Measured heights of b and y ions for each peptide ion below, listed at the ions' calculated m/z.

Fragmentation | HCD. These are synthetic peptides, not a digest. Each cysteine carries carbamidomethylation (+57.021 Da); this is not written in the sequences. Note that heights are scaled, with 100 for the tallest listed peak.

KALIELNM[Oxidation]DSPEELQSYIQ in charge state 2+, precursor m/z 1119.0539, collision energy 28
(147.076 63.0) [y(1)+]
(200.139 3.0) [b(2)+]
(260.160 100.0) [y(2)+]
(313.223 12.0) [b(3)+]
(423.224 24.0) [y(3)+]
(426.307 41.0) [b(4)+]
(510.256 29.0) [y(4)+]
(555.350 23.0) [b(5)+]
(566.289 2.0) [b(10)++]
(614.816 2.0) [b(11)++]
(638.314 22.0) [y(5)+]
(668.434 31.0) [b(6)+]
(679.337 8.0) [b(12)++]
(743.858 63.0) [b(13)++]
(751.398 10.0) [y(6)+]
(782.477 12.0) [b(7)+]
(800.400 41.0) [b(14)++]
(864.430 37.0) [b(15)++]
(880.441 2.0) [y(7)+]
(907.946 56.0) [b(16)++]
(929.512 10.0) [b(8)+]
(989.477 26.0) [b(17)++]
(1044.539 19.0) [b(9)+]
(1046.019 17.0) [b(18)++]
(1106.536 18.0) [y(9)+]
(1131.571 47.0) [b(10)+]
(1193.568 3.0) [y(10)+]
(1228.624 1.0) [b(11)+]
(1357.667 9.0) [b(12)+]
(1486.709 5.0) [b(13)+]
(1599.793 2.0) [b(14)+]

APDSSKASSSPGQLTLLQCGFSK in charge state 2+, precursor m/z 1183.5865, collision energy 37
(147.113 7.0) [y(1)+]
(169.097 18.0) [b(2)+]
(234.145 48.0) [y(2)+]
(284.124 34.0) [b(3)+]
(371.156 29.0) [b(4)+]
(381.213 22.0) [y(3)+]
(438.235 52.0) [y(4)+]
(458.188 22.0) [b(5)+]
(586.283 53.0) [b(6)+]
(598.265 100.0) [y(5)+]
(600.778 12.0) [b(13)++]
(657.320 51.0) [b(7)+]
(726.324 73.0) [y(6)+]
(744.352 23.0) [b(8)+]
(831.384 13.0) [b(9)+]
(839.408 75.0) [y(7)+]
(918.416 26.0) [b(10)+]
(952.492 34.0) [y(8)+]
(1053.540 39.0) [y(9)+]
(1166.624 24.0) [y(10)+]
(1200.549 7.0) [b(13)+]
(1351.704 8.0) [y(12)+]
(1448.757 49.0) [y(13)+]
(1622.821 11.0) [y(15)+]
(1709.853 10.0) [y(16)+]

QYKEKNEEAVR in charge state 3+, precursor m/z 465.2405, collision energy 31
(175.119 47.2) [y(1)+]
(274.187 16.7) [y(2)+]
(292.129 5.6) [b(2)+]
(345.224 77.8) [y(3)+]
(396.206 13.9) [b(6)++]
(420.224 5.6) [b(3)+]
(423.227 25.0) [y(7)++]
(460.727 16.7) [b(7)++]
(474.267 83.3) [y(4)+]
(487.749 27.8) [y(8)++]
(525.249 8.3) [b(8)++]
(549.267 13.9) [b(4)+]
(551.796 100.0) [y(9)++]
(603.310 75.0) [y(5)+]
(610.301 5.6) [b(10)++]
(633.328 44.4) [y(10)++]
(677.362 11.1) [b(5)+]
(717.353 41.7) [y(6)+]
(845.448 19.4) [y(7)+]
(974.490 19.4) [y(8)+]

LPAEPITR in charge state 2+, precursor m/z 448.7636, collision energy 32
(175.119 6.0) [y(1)+]
(211.144 11.0) [b(2)+]
(243.655 4.0) [y(4)++]
(276.167 3.0) [y(2)+]
(282.181 4.0) [b(3)+]
(389.251 2.0) [y(3)+]
(392.222 100.0) [y(7)++]
(411.224 4.0) [b(4)+]
(486.303 88.0) [y(4)+]
(615.346 37.0) [y(5)+]
(686.383 82.0) [y(6)+]
(783.436 30.0) [y(7)+]

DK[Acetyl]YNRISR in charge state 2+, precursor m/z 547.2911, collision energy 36
(175.119 29.0) [y(1)+]
(262.151 10.0) [y(2)+]
(286.140 29.0) [b(2)+]
(323.193 2.0) [y(5)++]
(360.177 3.0) [b(5)++]
(375.235 10.0) [y(3)+]
(404.725 6.0) [y(6)++]
(449.203 5.0) [b(3)+]
(489.778 100.0) [y(7)++]
(645.379 1.0) [y(5)+]
(719.347 10.0) [b(5)+]
(808.442 2.0) [y(6)+]
(832.431 4.0) [b(6)+]
(919.463 11.0) [b(7)+]